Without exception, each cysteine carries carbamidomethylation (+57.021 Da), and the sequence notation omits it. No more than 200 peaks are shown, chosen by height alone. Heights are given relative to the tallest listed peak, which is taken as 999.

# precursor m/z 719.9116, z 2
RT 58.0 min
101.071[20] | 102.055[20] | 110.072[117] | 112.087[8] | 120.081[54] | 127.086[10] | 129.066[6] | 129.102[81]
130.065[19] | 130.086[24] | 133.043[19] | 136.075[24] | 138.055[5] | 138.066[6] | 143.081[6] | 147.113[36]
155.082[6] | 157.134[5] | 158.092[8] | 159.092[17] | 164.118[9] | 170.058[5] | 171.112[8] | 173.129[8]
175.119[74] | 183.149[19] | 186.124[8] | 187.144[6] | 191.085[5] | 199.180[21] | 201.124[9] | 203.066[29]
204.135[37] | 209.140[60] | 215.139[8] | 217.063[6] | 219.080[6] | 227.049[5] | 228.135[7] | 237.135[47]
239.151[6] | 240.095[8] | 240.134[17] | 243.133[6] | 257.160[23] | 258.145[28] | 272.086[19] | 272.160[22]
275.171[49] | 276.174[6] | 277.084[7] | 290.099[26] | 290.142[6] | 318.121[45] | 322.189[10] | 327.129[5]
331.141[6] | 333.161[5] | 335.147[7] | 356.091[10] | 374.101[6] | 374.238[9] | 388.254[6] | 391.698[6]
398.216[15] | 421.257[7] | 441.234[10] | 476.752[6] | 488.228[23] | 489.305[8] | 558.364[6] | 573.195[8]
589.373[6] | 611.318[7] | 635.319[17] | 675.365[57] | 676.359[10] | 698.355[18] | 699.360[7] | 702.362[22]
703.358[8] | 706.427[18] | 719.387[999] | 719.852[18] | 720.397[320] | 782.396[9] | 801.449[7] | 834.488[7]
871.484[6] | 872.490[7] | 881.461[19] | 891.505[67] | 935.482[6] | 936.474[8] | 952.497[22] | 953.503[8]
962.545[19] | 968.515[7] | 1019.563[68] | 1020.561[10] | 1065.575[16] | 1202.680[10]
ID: HVNNGLFVALVQK, probability 0.99
PTMs: none
Mass error: -0.4 ppm
Bond coverage: 8 of 12
Protein's organism: Dreissena polymorpha
Assignments:
147.113	y1
275.171	y2
374.238	y3
558.364	y5
1202.680	y11
237.135	b2
635.319	b6
782.396	b7
391.698	b7²⁺
881.461	b8
441.234	b8²⁺
952.497	b9
476.752	b9²⁺
1065.575	b10
129.102	y1-H2O
130.086	y1-NH3
257.160	y2-H2O
258.145	y2-NH3
333.161	b3-H2O
935.482	b9-NH3
209.140	a2
101.071	imm Q
110.072	imm H
120.081	imm F
276.174	y2+i
953.503	b9+i
Likely co-fragmented peptide: SDSMGAGQTALVFR, charge 2, m/z 720.35; its peaks: y1 175.119, b2 203.066, b3 290.099, y2 322.189, y3 421.257, y6 706.427, y8 891.505, y9 962.545, y10 1019.563

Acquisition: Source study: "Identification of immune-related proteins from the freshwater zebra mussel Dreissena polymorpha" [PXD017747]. Sample: Dreissena polymorpha. The protease used was trypsin. Instrument: Q Exactive HF.